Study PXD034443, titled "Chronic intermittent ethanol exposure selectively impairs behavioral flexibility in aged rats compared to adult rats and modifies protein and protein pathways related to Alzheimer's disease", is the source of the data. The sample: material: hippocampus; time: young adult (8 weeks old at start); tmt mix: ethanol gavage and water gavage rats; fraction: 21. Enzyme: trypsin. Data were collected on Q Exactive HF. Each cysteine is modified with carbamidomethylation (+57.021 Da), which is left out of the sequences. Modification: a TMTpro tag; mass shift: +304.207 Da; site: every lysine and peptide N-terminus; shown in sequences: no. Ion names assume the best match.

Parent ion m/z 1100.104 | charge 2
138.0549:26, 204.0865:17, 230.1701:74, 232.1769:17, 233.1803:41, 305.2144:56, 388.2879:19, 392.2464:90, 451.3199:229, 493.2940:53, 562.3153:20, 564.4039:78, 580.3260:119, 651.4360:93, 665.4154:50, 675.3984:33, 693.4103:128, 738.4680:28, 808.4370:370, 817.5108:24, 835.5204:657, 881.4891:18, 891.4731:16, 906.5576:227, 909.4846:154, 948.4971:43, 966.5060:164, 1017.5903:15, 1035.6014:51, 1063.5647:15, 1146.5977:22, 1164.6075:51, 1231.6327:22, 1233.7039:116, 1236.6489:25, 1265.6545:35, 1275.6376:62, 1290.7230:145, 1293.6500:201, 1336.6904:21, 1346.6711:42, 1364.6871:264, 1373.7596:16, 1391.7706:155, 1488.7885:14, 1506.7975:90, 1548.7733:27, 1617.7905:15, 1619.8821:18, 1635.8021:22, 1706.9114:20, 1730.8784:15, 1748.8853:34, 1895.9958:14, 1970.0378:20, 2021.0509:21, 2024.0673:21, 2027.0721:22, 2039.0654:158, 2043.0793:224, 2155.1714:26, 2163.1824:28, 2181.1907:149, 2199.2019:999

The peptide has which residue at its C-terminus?
Lysine, K.

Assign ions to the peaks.
451.32: y1+ | 564.40: y2+ | 651.44: y3+ | 738.47: y4+ | 835.52: y5+ | 906.56: y6+ | 1035.60: y7+ | 1233.70: y9+ | 1290.72: y10+ | 1391.77: y11+ | 1506.80: y12+ | 1619.88: y13+ | 1706.91: y14+ | 392.25: b1+ | 493.29: b2+ | 580.33: b3+ | 693.41: b4+ | 808.44: b5+ | 909.48: b6+ | 966.51: b7+ | 1063.56: b8+ | 1164.61: b9+ | 1293.65: b10+ | 1364.69: b11+ | 1548.77: b13+ | 1635.80: b14+ | 1748.89: b15+ | 817.51: y5-H2O+ | 1017.59: y7-H2O+ | 1373.76: y11-H2O+ | 1488.79: y12-H2O+ | 562.32: b3-H2O+ | 675.40: b4-H2O+ | 891.47: b6-H2O+ | 948.50: b7-H2O+ | 1146.60: b9-H2O+ | 1275.64: b10-H2O+ | 1346.67: b11-H2O+ | 1617.79: b14-H2O+ | 1730.88: b15-H2O+ | 665.42: a4+ | 881.49: a6+ | 1265.65: a10+ | 1336.69: a11+ | 2199.20: precursor+ | 305.21: intact tag

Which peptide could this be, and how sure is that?
STSIDTGPTEAPSSLK (confidence 99%)

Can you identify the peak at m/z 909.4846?
The peak at m/z 909.4846 comes from b6+, that is, the first 6 residues (STSIDT), charge 1+.

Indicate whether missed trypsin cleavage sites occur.
Zero missed sites.

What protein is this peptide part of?
Intersectin-1 (Itsn1, Q9WVE9), residues 968 to 983.

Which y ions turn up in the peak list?
y1, y2, y3, y4, y5, y6, y7, y9, y10, y11, y12, y13 and y14.